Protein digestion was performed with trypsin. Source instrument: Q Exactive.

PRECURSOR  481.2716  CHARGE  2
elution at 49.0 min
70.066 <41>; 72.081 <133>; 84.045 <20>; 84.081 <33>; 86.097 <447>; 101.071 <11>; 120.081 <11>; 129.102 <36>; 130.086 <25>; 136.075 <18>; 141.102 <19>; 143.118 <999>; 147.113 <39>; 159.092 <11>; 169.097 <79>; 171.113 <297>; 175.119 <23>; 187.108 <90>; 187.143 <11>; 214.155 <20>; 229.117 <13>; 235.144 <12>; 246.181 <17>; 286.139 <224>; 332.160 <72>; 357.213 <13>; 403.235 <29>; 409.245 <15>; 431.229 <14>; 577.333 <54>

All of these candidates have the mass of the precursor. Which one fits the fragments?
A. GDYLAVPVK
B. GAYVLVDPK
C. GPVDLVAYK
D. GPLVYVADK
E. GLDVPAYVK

GLDVPAYVK, choice E.

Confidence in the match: confident, 99%
Peak labels:
* 147.11 = y1 +K
* 246.18 = y2 +V
* 409.25 = y3 +Y
* 577.33 = y5 +PA
* 171.11 = b2 +GL
* 286.14 = b3 +D
* 129.10 = y1-H2O
* 130.09 = y1-NH3
* 143.12 = a2
* 141.10 = PA-CO internal
* 169.10 = PA internal
* 229.12 = LD internal
* 332.16 = PAY internal
* 431.23 = VPAY internal
* 70.07 = immonium P
* 72.08 = immonium V
* 84.08 = immonium K-NH3
* 86.10 = immonium L/I
* 136.08 = immonium Y